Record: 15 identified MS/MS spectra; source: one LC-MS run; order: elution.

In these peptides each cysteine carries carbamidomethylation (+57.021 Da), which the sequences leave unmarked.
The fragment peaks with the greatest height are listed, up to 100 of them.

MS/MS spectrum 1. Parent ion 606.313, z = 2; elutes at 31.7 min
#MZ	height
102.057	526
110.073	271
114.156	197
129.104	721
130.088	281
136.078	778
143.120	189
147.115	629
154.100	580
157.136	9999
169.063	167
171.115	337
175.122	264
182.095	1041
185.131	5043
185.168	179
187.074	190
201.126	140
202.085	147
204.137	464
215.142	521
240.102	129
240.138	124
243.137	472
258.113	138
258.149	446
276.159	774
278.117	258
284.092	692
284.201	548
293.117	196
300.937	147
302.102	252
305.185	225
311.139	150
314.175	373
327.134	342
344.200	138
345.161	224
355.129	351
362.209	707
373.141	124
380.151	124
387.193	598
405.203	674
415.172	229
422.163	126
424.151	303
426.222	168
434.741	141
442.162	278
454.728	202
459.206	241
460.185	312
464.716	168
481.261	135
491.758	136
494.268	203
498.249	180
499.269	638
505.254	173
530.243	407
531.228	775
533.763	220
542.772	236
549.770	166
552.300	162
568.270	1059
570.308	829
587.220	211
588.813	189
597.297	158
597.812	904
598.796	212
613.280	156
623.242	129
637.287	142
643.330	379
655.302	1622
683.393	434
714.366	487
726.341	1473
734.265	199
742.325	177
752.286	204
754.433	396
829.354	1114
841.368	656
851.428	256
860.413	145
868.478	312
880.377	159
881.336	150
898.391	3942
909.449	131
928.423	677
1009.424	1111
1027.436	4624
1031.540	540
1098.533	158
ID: IGIVSEDEGHR (90%)
Peak identities:
ion	m/z
y7	829.354
y8	928.423
b3	284.201
immonium E	102.057
b2	171.115
immonium H	110.073
y1	175.122
a2	143.120
y4	498.249
y6	742.325
y8++	464.716
y10++	549.770
y10	1098.533
y5	613.280
Likely interfering peptide: ALEGDASYEEK, 2+, precursor 606.28. Ions: y1 147.115, b2 185.131, y2 276.159, b3 314.175, y3 405.203, y4 568.270, y5 655.302, y6 726.341, y7 841.368, y8 898.391, y9 1027.436

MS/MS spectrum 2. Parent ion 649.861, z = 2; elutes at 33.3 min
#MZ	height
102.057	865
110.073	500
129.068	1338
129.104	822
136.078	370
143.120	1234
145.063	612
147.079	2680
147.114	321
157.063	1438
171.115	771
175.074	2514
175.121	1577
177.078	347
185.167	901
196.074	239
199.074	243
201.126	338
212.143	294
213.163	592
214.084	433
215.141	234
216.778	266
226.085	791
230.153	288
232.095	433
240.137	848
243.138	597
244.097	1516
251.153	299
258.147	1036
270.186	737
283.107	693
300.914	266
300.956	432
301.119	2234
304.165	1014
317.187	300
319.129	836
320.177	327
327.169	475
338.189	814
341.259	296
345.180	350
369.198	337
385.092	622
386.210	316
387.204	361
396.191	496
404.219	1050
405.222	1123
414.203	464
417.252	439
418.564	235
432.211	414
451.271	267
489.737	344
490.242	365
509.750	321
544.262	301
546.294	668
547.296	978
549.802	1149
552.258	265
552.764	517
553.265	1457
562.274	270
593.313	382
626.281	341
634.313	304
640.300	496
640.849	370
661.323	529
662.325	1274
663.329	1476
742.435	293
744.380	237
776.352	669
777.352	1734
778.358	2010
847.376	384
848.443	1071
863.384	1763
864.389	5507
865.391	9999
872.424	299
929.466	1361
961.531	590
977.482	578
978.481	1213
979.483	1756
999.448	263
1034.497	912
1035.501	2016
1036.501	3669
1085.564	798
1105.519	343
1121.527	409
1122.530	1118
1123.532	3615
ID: LSHLTIEEQTK (90%)
Peak identities:
ion	m/z
y9++	549.802
y7	848.443
immonium E	102.057
y1-H2O	129.104
b3	338.189
y8	961.531
immonium H	110.073
y10++	593.313
prec-H2O++	640.849
b2	201.126
b3-H2O	320.177
y1	147.114
y5	634.313
y2-H2O	230.153
b4	451.271
Likely interfering peptide: VIGVGGAGNNAVNR, 2+, precursor 649.36. Ions: y1 175.121, b2 213.163, b3 270.186, y7 744.380, y10 929.466, y12 1085.564

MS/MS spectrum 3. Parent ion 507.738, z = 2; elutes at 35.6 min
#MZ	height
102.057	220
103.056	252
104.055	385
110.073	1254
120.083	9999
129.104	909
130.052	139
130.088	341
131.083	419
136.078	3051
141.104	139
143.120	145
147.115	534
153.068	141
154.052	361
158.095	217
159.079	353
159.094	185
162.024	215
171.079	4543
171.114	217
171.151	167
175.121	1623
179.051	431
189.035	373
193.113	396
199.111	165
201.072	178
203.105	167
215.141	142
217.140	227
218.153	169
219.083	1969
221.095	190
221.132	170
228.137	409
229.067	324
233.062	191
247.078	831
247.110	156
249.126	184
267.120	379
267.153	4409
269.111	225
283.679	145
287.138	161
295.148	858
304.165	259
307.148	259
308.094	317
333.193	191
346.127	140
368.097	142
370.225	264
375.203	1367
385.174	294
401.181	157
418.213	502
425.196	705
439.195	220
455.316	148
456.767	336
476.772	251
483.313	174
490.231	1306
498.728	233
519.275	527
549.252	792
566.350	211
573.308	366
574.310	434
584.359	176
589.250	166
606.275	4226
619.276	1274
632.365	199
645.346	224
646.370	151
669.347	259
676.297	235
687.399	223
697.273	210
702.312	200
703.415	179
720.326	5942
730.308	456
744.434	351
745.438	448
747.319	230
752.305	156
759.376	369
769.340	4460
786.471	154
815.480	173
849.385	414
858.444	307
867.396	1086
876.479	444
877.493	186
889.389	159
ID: FFTEDAER (99%)
Peak identities:
ion	m/z
immonium F	120.083
y6	720.326
a2	267.153
y1	175.121
y3	375.203
y4	490.231
y5	619.276
y7	867.396
b2	295.148
y7-H2O++	425.196
y7-H2O	849.385
y2	304.165
prec-H2O++	498.728
immonium E	102.057
y1-NH3	158.095
y6-H2O	702.312
int(FT)	249.126
int(FT-CO)	221.132
y2-NH3	287.138
int(TED)	346.127

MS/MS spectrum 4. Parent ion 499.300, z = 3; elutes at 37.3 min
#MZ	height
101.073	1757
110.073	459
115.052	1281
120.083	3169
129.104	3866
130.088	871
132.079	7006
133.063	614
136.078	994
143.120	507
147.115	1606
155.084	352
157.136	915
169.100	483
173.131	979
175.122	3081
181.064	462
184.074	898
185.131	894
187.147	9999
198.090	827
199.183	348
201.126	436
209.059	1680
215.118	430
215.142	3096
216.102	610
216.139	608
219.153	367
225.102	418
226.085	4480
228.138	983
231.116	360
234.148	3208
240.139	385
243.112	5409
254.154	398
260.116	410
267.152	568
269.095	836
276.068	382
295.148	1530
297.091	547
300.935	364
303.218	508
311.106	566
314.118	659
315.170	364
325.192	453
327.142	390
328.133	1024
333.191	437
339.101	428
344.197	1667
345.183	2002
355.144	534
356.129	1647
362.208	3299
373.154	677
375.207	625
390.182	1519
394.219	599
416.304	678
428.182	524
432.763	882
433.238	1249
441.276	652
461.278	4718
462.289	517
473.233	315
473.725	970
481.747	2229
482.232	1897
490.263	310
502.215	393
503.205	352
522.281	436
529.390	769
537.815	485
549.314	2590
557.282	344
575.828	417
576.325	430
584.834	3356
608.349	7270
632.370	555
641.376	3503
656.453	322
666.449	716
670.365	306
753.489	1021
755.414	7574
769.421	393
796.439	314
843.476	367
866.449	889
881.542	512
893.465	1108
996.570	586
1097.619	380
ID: TLLATDQSHLLKR (99%)
Peak identities:
ion	m/z
a2	187.147
y11++	641.376
y10++	584.834
b2	215.142
y1	175.122
y9++	549.314
immonium Q	101.073
y6	753.489
y7-NH3++	432.763
y4	529.390
y5	666.449
y3	416.304
y7++	441.276
y8	996.570
y11-H2O++	632.370
y7	881.542
y2	303.218
immonium H	110.073
y10-NH3++	576.325
y10-H2O++	575.828
y9	1097.619
Likely interfering peptide: NQFFVQSK, 2+, precursor 499.27. Ions: y1 147.115, y2 234.148, b2 243.112, y3 362.208, b3 390.182, y4 461.278, y5 608.349, y6 755.414

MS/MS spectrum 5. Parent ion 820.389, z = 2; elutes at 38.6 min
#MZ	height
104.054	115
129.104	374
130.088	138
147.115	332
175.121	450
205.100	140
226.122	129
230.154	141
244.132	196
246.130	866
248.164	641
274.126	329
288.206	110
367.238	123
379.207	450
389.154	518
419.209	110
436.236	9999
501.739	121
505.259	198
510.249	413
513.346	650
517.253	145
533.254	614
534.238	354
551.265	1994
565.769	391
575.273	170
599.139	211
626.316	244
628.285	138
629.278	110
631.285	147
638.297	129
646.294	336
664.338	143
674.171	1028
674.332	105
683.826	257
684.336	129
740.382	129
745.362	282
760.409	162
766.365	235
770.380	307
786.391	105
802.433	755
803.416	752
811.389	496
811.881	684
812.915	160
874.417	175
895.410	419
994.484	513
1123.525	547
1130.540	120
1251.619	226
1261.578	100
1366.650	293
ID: CLDKEVEQQMMTK (99%)
Peak identities:
ion	m/z
a2	246.130
prec-NH3++	811.881
y2	248.164
y9	1123.525
b3	389.154
y8	994.484
prec-H2O++	811.389
y3	379.207
y7	895.410
y4	510.249
b9++	565.769
y1-H2O	129.104
b5	646.294
y1	147.115
b2	274.126
y11	1366.650
b6	745.362
y11++	683.826
y10++	626.316
y6	766.365
y10	1251.619
b7	874.417
b10++	631.285
b4	517.253
y2-H2O	230.154
y1-NH3	130.088
b5-H2O	628.285
y12++	740.382
b8++	501.739
b9	1130.540
immonium M	104.054
b10	1261.578

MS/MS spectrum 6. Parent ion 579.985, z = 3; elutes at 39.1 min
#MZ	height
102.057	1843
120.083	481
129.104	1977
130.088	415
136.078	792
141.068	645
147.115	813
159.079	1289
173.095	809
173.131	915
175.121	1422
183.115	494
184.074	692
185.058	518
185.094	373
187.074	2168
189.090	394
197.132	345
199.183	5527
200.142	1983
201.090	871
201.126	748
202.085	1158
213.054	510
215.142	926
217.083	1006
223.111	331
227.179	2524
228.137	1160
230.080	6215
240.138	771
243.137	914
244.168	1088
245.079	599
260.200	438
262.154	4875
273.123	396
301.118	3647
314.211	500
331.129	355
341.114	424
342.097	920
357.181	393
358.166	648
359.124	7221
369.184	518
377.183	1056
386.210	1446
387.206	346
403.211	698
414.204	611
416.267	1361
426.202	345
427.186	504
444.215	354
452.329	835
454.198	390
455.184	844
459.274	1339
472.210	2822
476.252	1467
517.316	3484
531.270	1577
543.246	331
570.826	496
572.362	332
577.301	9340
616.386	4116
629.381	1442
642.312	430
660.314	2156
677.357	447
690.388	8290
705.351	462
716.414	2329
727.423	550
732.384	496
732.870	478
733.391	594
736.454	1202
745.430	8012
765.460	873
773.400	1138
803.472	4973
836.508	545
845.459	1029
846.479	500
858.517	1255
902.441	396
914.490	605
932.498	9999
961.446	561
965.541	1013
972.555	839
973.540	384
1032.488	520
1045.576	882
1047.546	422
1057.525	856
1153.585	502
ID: KPILPSEAELEQNNR (90%)
Peak identities:
ion	m/z
y5	660.314
immonium E	102.057
y4	531.270
y1	175.121
y6	773.400
b9	965.541
b7	765.460
b4	452.329
y3	403.211
y7	902.441
y6++	387.206
Likely interfering peptide: GENIEVTGAIR, 2+, precursor 579.82. Ions: b2 187.074, b3 301.118, b4 414.204, y4 416.267, y5 517.316, b5 543.246, y6 616.386, y7 745.430, y8 858.517, y9 972.555

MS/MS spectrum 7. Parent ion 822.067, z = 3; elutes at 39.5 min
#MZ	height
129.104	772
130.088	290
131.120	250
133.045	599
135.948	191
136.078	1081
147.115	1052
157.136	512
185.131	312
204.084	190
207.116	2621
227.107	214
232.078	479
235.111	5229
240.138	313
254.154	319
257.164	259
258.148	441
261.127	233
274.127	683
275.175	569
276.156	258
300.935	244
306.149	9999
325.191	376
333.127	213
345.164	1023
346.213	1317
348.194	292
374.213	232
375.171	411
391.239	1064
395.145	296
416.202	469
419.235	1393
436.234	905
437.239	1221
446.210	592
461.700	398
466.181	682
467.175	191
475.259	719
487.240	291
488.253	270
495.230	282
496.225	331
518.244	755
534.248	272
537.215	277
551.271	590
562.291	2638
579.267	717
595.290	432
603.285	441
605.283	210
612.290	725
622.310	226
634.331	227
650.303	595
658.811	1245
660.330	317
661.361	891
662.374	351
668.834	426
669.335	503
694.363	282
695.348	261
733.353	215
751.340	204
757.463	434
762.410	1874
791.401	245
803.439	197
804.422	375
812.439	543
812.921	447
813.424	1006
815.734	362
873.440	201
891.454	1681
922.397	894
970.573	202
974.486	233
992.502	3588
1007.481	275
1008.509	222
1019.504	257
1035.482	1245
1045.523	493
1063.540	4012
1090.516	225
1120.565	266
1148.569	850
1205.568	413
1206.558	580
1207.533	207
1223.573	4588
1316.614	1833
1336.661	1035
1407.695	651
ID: MRYDANGNLIPEENNQTEVEK (90%)
Peak identities:
ion	m/z
y11	1316.614
y11++	658.811
b9	1035.482
immonium Y	136.078
y1	147.115
b8	922.397
b10	1148.569
y1-H2O	129.104
b9++	518.244
y11-NH3++	650.303
y2-H2O	258.148
b8++	461.700
y1-NH3	130.088
y18++	1007.481
a10	1120.565
y2	276.156
y9	1090.516
Likely interfering peptide: AYALCATETVSEAQK, 2+, precursor 821.41. Ions: b2 235.111, y2 275.175, b3 306.149, y3 346.213, b4 419.235, y4 475.259, y5 562.291, b5 579.267, y6 661.361, y7 762.410, y8 891.454, y9 992.502, y10 1063.540, y11 1223.573, y12 1336.661, y13 1407.695

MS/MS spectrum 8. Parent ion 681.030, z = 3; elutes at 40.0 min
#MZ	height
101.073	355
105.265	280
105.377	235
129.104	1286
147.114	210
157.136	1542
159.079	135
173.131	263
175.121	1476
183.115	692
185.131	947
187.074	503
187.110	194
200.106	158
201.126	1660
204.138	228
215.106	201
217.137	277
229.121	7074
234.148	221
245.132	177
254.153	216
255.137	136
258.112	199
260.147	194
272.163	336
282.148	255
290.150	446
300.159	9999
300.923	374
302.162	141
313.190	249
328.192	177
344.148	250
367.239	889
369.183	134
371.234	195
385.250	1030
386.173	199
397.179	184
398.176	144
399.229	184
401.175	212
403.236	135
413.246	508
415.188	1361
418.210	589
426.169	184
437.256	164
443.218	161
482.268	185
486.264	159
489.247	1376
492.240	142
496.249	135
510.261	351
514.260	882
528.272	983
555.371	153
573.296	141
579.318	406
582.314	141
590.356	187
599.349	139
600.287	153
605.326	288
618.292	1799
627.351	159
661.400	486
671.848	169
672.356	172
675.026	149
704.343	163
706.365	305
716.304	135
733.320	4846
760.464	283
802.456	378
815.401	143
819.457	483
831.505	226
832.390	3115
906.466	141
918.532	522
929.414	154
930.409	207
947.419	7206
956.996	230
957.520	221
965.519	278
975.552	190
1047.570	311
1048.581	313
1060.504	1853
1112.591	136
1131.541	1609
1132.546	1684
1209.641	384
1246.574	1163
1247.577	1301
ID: KTDEVMKPFYGTIQAQGK (90%)
Peak identities:
ion	m/z
y1-H2O	129.104
y11	1209.641
y8	802.456
immonium Q	101.073
y11++	605.326
y9	965.519
y17++	956.996
y2	204.138
y1	147.114
y2-NH3	187.110
b6	704.343
y6-NH3	627.351
prec-H2O+++	675.026
b7-NH3	815.401
y16++	906.466
b5	573.296
y10	1112.591
y4	403.236
Likely interfering peptide: IDALDVDEAQDR, 2+, precursor 680.33. Ions: y1 175.121, b2 229.121, y2 290.150, b3 300.159, b4 413.246, y3 418.210, y4 489.247, b5 528.272, y5 618.292, y6 733.320, y7 832.390, y8 947.419, y9 1060.504, y10 1131.541, y11 1246.574

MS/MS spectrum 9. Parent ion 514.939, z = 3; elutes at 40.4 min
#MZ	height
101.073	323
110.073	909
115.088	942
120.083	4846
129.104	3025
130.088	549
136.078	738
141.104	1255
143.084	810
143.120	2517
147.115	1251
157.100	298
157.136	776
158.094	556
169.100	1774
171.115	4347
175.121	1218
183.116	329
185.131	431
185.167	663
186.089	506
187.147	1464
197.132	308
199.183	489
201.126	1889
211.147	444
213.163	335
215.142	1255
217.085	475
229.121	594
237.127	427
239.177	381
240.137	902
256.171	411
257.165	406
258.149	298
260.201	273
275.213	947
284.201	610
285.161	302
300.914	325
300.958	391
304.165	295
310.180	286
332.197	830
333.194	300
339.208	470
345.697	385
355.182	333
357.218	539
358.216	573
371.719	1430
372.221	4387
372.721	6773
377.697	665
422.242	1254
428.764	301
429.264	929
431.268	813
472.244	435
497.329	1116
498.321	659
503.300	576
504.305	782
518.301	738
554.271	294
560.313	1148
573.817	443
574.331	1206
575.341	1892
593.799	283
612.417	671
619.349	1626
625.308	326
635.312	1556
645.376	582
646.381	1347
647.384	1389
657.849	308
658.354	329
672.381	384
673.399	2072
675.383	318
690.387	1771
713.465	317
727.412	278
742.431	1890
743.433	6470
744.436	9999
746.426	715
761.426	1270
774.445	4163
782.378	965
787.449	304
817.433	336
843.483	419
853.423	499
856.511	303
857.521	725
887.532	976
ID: DLKDYFAATNEKK (99%)
Peak identities:
ion	m/z
immonium F	120.083
y1-H2O	129.104
a2	201.126
y6	690.387
y5	619.349
b5	635.312
y7	761.426
y1	147.115
b6	782.378
y2	275.213
immonium Y	136.078
y4	518.301
b2	229.121
y1-NH3	130.088
b3	357.218
b7	853.423
b3-H2O	339.208
b4	472.244
y6++	345.697
y6-H2O	672.381
y11++ isotope	658.354
y11++	657.849
y5++	310.180
y10++	593.799

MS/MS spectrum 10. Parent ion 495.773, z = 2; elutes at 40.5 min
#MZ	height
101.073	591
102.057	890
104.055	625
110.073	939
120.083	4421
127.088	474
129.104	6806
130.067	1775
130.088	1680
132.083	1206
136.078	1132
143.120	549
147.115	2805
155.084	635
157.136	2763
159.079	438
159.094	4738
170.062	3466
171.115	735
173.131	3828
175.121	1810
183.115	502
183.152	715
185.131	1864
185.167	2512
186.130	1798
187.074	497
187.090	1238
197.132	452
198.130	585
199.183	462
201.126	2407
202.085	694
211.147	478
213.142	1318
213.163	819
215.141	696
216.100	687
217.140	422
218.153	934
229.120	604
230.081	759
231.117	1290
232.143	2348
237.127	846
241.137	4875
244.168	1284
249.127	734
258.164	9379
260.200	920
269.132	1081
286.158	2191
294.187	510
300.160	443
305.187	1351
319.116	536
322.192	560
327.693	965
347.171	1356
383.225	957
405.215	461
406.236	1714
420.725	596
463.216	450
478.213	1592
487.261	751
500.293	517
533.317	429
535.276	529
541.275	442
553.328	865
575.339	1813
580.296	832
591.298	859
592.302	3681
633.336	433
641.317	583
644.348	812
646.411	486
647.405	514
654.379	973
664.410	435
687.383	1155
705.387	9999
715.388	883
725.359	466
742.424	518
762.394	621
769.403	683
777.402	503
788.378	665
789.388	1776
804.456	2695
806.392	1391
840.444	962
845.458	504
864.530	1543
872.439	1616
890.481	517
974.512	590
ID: WVLGETSAK (99%)
Peak identities:
ion	m/z
y7	705.387
a2	258.164
y1-H2O	129.104
immonium W	159.094
y6	592.302
y1	147.115
y8	804.456
y2-NH3	201.126
b2	286.158
y4	406.236
y1-NH3	130.088
y3	305.187
y7-H2O	687.383
y2	218.153
immonium E	102.057
prec-NH3++	487.261
y5	535.276
int(LGE)	300.160

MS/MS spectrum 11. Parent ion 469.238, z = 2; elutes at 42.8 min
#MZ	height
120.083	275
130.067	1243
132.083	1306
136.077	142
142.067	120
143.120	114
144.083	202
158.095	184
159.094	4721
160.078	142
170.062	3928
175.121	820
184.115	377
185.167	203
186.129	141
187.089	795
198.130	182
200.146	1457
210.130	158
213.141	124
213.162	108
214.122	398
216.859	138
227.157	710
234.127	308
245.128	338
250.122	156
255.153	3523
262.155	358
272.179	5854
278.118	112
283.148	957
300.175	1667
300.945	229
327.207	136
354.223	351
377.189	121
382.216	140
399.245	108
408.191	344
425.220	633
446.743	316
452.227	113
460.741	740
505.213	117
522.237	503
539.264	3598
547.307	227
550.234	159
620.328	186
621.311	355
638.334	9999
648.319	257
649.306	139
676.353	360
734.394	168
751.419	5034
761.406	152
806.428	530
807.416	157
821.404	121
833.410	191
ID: NFEQLMR (90%)
Peak identities:
ion	m/z
y1	175.121
y5	676.353
a2	234.127
immonium F	120.083
y4	547.307
y1-NH3	158.095

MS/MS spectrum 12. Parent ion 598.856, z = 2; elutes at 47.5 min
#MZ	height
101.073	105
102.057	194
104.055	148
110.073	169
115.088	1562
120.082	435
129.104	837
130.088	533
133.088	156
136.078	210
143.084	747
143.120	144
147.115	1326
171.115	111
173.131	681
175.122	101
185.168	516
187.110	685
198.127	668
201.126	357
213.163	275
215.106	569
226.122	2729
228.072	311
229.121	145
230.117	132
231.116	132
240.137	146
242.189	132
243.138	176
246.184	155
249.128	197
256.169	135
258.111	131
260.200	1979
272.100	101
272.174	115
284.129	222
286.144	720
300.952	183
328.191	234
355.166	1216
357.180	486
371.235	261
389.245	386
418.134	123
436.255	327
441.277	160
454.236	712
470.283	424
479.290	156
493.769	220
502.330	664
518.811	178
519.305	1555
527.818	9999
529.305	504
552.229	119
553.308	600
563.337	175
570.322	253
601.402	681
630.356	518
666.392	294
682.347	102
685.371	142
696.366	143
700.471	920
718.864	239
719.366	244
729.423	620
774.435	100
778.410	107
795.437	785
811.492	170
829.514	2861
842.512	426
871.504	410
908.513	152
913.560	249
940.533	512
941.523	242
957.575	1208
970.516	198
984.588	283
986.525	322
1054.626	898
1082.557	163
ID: AAPQEVVLEIK (99%)
Peak identities:
ion	m/z
y9++	527.818
y7	829.514
int(PQ)	226.122
y2	260.200
a2	115.088
y9-NH3++	519.305
y1	147.115
int(PQE)	355.166
y8	957.575
y6	700.471
y9	1054.626
y1-H2O	129.104
b2	143.084
int(PQEV)	454.236
y5	601.402
int(PQ-CO)	198.127
y4	502.330
int(PQEVV)	553.308
y1-NH3	130.088
int(VL-CO)	185.168
int(QEV)	357.180
y8-H2O++	470.283
y3	389.245
int(EV-CO)	201.126
int(PQEVVL)	666.392
int(VL)	213.163
y3-H2O	371.235
int(EVV)	328.191
immonium E	102.057
y9-H2O++	518.811
int(LE)	243.138
y10++	563.337
int(EVVL)	441.277
y8++	479.290
b3	240.137
int(EV)	229.121
int(QE-CO)	230.117
y2-H2O	242.189
int(QE)	258.111
immonium Q	101.073

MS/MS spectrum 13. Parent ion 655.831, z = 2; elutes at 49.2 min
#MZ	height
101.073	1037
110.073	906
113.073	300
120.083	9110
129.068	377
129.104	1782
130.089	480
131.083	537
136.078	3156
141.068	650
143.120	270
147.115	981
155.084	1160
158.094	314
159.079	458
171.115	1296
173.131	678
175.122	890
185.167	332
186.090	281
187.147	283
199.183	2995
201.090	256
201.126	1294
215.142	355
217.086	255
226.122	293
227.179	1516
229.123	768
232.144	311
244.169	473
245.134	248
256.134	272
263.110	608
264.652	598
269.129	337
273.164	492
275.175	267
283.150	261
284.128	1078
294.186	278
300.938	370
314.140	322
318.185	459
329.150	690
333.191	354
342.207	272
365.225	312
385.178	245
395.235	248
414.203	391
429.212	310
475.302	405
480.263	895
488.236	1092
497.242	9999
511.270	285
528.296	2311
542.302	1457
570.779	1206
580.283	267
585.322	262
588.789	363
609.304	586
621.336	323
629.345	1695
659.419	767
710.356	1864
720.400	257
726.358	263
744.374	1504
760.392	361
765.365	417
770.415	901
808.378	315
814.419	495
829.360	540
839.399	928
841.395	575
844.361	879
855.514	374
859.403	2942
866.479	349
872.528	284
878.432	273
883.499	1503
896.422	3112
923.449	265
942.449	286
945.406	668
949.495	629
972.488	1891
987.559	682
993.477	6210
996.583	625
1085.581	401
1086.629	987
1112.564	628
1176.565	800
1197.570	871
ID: IGFPGETEFTGR (99%)
Peak identities:
ion	m/z
y9++	497.242
immonium F	120.083
y9	993.477
y8	896.422
y6	710.356
b2	171.115
y10++	570.779
int(PG)	155.084
y9-H2O++	488.236
int(PGE)	284.128
y7	839.399
y4	480.263
y1	175.122
y11	1197.570
int(TG-H2O)	141.068
y5	609.304
int(TG-CO)	131.083
b3	318.185
int(TG)	159.079
y3	333.191
y1-NH3	158.094
y2	232.144
a2	143.120
int(FP)	245.134
int(PGET)	385.178

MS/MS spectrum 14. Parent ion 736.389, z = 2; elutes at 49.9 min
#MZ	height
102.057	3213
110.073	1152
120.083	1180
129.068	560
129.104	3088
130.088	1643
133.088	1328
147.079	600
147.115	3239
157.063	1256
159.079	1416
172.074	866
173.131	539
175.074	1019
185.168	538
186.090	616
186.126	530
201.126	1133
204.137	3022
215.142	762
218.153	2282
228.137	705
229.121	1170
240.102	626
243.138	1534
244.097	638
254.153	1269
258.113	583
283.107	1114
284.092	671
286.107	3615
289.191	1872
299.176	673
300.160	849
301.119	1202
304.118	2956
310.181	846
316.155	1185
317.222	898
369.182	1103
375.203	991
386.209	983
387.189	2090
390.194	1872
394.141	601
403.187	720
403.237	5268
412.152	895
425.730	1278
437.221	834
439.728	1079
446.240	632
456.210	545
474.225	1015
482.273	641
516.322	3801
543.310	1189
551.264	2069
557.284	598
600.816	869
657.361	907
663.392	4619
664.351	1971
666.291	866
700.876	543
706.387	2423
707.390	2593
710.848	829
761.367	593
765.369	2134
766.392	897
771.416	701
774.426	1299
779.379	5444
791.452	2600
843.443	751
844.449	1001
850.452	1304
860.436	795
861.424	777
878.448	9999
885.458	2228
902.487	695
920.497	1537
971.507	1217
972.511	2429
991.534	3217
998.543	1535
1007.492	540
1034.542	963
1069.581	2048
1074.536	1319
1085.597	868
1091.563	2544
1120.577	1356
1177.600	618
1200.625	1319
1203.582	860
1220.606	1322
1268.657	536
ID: SSEVAINSFNLYK (99%)
Peak identities:
ion	m/z
b3-H2O	286.107
y1	147.115
immonium E	102.057
y1-H2O	129.104
b3	304.118
y7	885.458
y9	1069.581
y1-NH3	130.088
y8	998.543
b2-H2O	157.063
immonium F	120.083
b2	175.074
b5	474.225
y6++	386.209
y2	310.181
b4	403.187
y6	771.416
a2	147.079
b5-H2O	456.210

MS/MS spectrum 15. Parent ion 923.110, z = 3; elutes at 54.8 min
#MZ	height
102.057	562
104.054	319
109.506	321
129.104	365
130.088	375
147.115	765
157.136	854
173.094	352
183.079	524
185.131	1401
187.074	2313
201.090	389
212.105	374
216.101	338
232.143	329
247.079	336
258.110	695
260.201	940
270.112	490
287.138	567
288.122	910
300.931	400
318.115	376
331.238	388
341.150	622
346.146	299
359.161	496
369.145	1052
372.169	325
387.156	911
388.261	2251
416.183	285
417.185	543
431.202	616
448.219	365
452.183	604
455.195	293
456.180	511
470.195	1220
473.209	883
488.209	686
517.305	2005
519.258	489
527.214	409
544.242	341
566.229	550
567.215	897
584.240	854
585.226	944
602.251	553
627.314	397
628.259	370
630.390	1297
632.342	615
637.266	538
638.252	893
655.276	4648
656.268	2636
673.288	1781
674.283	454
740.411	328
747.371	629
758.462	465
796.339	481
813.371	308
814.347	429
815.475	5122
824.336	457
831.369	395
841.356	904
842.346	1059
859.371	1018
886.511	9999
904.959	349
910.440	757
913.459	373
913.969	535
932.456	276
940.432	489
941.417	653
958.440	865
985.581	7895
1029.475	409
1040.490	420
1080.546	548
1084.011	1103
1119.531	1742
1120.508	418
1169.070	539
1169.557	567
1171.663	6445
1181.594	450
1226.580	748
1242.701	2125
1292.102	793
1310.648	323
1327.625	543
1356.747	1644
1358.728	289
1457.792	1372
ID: IAMDVASSEFYDKETGLYDLASEGR (90%)
Peak identities:
ion	m/z
y20++	1119.531
b2	185.131
y19++	1084.011
a2	157.136
y23++	1292.102
y8	910.440
y22++	1226.580
y7	747.371
b4	431.202
y6	632.342
immonium E	102.057
y10	1080.546
y24++	1327.625
y21++	1169.070
y5	519.258
y11	1181.594
y18++	1040.490
y4	448.219
y4-NH3++	216.101
y2	232.143
y12	1310.648
immonium M	104.054
y16++	932.456
Likely interfering peptide: EAGETNAWVAGQIEGALK, 2+, precursor 922.47. Ions: y1 147.115, b2 201.090, b3 258.110, y2 260.201, y3 331.238, b4 387.156, y4 388.261, b5 488.209, y5 517.305, b6 602.251, y6 630.390, b7 673.288, y8 815.475, b8 859.371, y9 886.511, b9 958.440, y10 985.581, b10 1029.475, y11 1171.663, y12 1242.701, y13 1356.747, y14 1457.792

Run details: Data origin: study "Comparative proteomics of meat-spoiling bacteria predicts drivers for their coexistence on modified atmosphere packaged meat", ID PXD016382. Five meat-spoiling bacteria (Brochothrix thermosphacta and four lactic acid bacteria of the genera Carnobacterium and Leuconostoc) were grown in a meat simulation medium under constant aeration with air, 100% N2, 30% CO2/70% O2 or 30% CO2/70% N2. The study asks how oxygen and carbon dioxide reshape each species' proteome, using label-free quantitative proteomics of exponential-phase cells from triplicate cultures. Sample conditions: material: bacterial cells; medium: meat simulation medium; time: exponential growth phase. Cleavage enzyme: trypsin. MS instrument: Q Exactive HF-X | fragmentation: HCD.